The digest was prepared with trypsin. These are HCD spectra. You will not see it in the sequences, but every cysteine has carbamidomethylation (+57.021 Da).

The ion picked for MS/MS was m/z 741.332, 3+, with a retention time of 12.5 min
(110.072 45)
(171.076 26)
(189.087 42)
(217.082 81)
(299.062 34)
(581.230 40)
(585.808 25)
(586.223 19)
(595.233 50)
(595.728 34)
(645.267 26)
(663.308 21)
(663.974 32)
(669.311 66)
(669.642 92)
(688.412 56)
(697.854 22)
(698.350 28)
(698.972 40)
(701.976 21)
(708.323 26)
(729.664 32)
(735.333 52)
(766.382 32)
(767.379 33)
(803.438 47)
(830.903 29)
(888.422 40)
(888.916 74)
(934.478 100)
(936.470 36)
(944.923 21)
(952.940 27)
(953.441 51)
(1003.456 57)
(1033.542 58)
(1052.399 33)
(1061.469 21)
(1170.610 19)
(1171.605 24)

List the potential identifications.
* TDTEDEHSHHVMDSVRQAK, confident, 99%

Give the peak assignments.
934.478 = y8 | 669.642 = y17^3 iso1 | 217.082 = b2 | 888.916 = y15^2 iso1 | 669.311 = y17^3 | 1033.542 = y9 | 1003.456 = y17^2 | 688.412 = y6 | 735.333 = parent-18^3 | 953.441 = y16^2 iso1 | 595.233 = b10^2 | 803.438 = y7 | 110.072 = imm. H | 189.087 = a2 | 888.422 = y15^2 | 1052.399 = b9 | 766.382 = y13^2 | 830.903 = y14^2 | 698.350 = y12^2 iso1 | 952.940 = y16^2 | 585.808 = y10^2 | 1171.605 = y10 iso1 | 697.854 = y12^2 | 1170.610 = y10 | 586.223 = b10-18^2